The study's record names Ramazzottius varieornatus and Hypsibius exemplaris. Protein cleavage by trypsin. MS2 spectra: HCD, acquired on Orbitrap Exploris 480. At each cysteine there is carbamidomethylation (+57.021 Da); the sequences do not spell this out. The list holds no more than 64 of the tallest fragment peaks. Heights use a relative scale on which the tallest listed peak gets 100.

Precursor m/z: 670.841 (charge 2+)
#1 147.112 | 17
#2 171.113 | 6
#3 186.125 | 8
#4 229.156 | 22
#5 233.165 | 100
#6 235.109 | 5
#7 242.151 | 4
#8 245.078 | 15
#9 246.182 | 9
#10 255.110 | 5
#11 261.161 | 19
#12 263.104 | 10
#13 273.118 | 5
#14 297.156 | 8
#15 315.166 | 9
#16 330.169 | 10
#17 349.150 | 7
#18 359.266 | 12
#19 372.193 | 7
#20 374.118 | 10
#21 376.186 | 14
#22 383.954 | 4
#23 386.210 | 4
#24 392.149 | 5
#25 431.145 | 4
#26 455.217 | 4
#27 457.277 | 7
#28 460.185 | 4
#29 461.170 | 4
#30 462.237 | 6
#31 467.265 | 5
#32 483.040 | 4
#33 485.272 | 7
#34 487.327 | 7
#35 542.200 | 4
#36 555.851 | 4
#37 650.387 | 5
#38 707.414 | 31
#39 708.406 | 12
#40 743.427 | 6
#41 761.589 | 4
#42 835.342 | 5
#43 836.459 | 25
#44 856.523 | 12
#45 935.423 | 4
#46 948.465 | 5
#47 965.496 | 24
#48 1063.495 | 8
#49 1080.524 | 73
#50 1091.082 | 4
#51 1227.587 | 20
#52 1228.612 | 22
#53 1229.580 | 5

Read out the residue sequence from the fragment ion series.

Precursor neutral mass is 1339.667 Da (m/z 670.841, charge state 2+).

y series, C-terminal end first, starting from the mass of water plus a proton (19.018):
y1 147.112: +128.094 = K
y2 246.182: +99.070 = V
y3 359.266: +113.084 = L/I
y4 487.327: +128.061 = Q
y5 650.387: +163.060 = Y
y6 707.414: +57.027 = G
y7 836.459: +129.045 = E
y8 965.496: +129.037 = E
y9 1080.524: +115.028 = D
y10 1227.587: +147.063 = F
Last y ion to whole peptide (MH+): 113.09 = L/I

The b series is read from the N-terminus and starts from a proton (1.007):
b2 261.161: +260.154 = perhaps F + L/I (order unknown)
b3 376.186: +115.025 = D

Match: LFDEEGYQLVK, calculated mass 1339.666 Da. Telling L from I takes more than these masses.

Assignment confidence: 99%
Assignments: 147.112: y1 | 246.182: y2 | 359.266: y3 | 487.327: y4 | 650.387: y5 | 707.414: y6 | 836.459: y7 | 965.496: y8 | 1080.524: y9 | 1227.587: y10 | 261.161: b2 | 376.186: b3 | 229.156: y2-NH3 | 948.465: y8-NH3 | 1063.495: y9-NH3 | 233.165: a2 | 235.109: internal FD-CO | 242.151: internal QL | 245.078: internal DE | 263.104: internal FD | 349.150: internal GYQ | 374.118: internal DEE | 392.149: internal FDE | 431.145: internal DEEG | 462.237: internal GYQL